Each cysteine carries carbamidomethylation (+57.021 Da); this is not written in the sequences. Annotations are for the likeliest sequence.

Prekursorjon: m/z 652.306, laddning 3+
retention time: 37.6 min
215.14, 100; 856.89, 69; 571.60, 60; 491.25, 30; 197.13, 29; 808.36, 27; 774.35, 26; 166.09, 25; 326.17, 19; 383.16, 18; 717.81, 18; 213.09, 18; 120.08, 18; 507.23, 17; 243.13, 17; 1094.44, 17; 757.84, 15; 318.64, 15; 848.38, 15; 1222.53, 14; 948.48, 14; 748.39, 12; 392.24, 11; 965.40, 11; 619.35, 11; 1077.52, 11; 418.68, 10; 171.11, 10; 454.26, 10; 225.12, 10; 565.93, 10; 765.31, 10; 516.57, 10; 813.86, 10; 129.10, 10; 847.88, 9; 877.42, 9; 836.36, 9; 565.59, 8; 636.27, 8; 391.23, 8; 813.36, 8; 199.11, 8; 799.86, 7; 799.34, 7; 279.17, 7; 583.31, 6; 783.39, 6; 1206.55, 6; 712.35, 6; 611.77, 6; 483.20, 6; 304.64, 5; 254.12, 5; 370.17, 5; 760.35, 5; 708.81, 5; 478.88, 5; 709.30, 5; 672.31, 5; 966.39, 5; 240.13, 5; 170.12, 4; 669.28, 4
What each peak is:
y1 166.09
y2 279.17
y4 491.25
y5 619.35
y6 748.39
y7 877.42
y8 948.48
y9 1077.52
y10 1206.55
y11++ 672.31
y13++ 757.84
y14++ 808.36
y15++ 856.89
y15+++ 571.60
b2 243.13
y14-NH3++ 799.86
y15-H2O++ 847.88
y15-NH3++ 848.38
b2-H2O 225.12
a2 215.14
internal-PT-CO 171.11
internal-PT 199.11
internal-PD 213.09
internal-PDL 326.17
internal-PTGN 370.17
internal-KPDL 454.26
internal-PTGNH 507.23
internal-PTGNHE 636.27
imm. F 120.08
Ranked matches:
#1 ELPTGNHEEAEEKPDLF (prob. 0.99)
Modifications: none; Theoretical neutral mass: 1953.8956 Da; Bond coverage: 13 of 16; Neutral mass: 1953.896 Da; Order not fixed by the main ion series: E1-L2, G5-N6, P14-D15

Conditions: The sample material stems from Homo sapiens. Dissociation method: HCD.